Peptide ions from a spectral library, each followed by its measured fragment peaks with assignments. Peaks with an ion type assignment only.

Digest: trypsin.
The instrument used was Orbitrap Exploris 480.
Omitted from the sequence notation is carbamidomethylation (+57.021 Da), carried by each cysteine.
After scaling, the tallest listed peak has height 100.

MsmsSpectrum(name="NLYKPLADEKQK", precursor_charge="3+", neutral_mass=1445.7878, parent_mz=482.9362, data=[(101.071, 4, "immonium Q"), (102.055, 3, "immonium E"), (129.102, 100, "y1-H2O"), (130.086, 6, "y1-NH3"), (136.076, 27, "immonium Y"), (147.113, 8, "y1"), (183.148, 11, "int PL-CO"), (200.139, 61, "a2"), (211.144, 7, "int PL"), (228.134, 9, "b2"), (257.160, 5, "y2-H2O"), (257.652, 10, "y4-H2O++"), (258.144, 10, "y2-NH3"), (266.658, 4, "y4++"), (275.173, 5, "y2"), (282.181, 3, "int PLA"), (292.165, 15, "int YK"), (324.173, 3, "y5++"), (374.174, 2, "b3-NH3"), (391.197, 4, "b3"), (397.210, 4, "int PLAD"), (403.268, 6, "y3"), (444.925, 3, "y11+++"), (455.753, 2, "y8-H2O++"), (456.251, 2, "y8-NH3++"), (464.759, 28, "y8++"), (520.295, 3, "y9-NH3++"), (526.254, 3, "int PLADE"), (528.806, 11, "y9++"), (532.306, 9, "y4"), (610.339, 5, "y10++"), (630.313, 3, "y5-NH3"), (647.334, 13, "y5"), (654.349, 8, "int PLADEK"), (718.373, 20, "y6"), (831.459, 9, "y7"), (910.499, 3, "y8-H2O"), (911.485, 5, "y8-NH3"), (928.508, 65, "y8")])
Match probability: 99%

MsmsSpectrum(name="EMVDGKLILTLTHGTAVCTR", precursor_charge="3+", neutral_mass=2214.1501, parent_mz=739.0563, data=[(102.055, 8, "a1"), (110.071, 66, "immonium H"), (133.043, 31, "immonium C(cam)"), (175.118, 8, "y1"), (186.124, 15, "int GK"), (233.095, 61, "a2"), (243.079, 8, "b2-H2O"), (261.090, 50, "b2"), (301.149, 9, "int DGK"), (414.233, 11, "int DGKL"), (451.217, 36, "y8++"), (501.742, 15, "y9++"), (608.802, 13, "y11++"), (665.349, 35, "y12++"), (707.348, 19, "y6"), (721.896, 16, "y13++"), (733.051, 19, "precursor-H2O+++"), (764.369, 100, "y7"), (773.384, 8, "b7"), (778.434, 30, "y14++"), (870.993, 17, "y16++"), (901.429, 55, "y8"), (928.507, 20, "y17++"), (978.036, 13, "y18++"), (1002.477, 42, "y9"), (1115.561, 17, "y10"), (1216.607, 25, "y11"), (1329.696, 17, "y12"), (1442.777, 9, "y13")])
Match probability: 99%

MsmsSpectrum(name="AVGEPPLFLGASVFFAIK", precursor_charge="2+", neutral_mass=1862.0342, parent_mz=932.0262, data=[(120.080, 38, "immonium F"), (129.102, 11, "y1-H2O"), (130.086, 14, "y1-NH3"), (143.117, 31, "a2"), (147.113, 20, "y1"), (171.112, 36, "b2"), (183.148, 8, "int PL-CO"), (187.071, 14, "int GE"), (211.144, 14, "int PL"), (228.135, 21, "b3"), (260.199, 11, "y2"), (284.124, 12, "int GEP"), (308.197, 13, "int PPL"), (329.183, 13, "a4"), (331.234, 11, "y3"), (357.174, 9, "b4"), (358.211, 7, "int PLF"), (455.264, 14, "int PPLF"), (478.301, 13, "y4"), (625.369, 8, "y5"), (753.938, 100, "y14++"), (882.503, 22, "y8"), (939.528, 28, "y9"), (1052.608, 26, "y10"), (1199.681, 26, "y11"), (1409.834, 22, "y13"), (1506.860, 26, "y14")])
Match probability: 99%

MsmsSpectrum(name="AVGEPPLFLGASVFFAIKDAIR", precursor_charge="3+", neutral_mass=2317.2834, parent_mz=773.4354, data=[(120.081, 42, "immonium F"), (143.117, 52, "a2"), (171.113, 26, "b2"), (175.120, 8, "y1"), (183.149, 9, "int PL-CO"), (187.071, 13, "int GE"), (211.144, 11, "int PL"), (227.100, 6, "int EP"), (228.134, 26, "b3"), (308.194, 8, "int PPL"), (329.182, 9, "a4"), (357.176, 9, "b4"), (358.215, 13, "int PLF"), (474.265, 9, "y4"), (715.443, 8, "y6"), (754.430, 13, "y14++"), (786.489, 15, "y7"), (827.964, 9, "y15++"), (933.027, 12, "y17++"), (933.546, 23, "y8"), (981.561, 74, "y18++"), (982.064, 100, "y18++ isotope"), (1080.617, 14, "y9"), (1266.712, 16, "y11"), (1337.763, 7, "y12"), (1394.780, 14, "y13"), (1395.788, 15, "y13 isotope")])
Match probability: 99%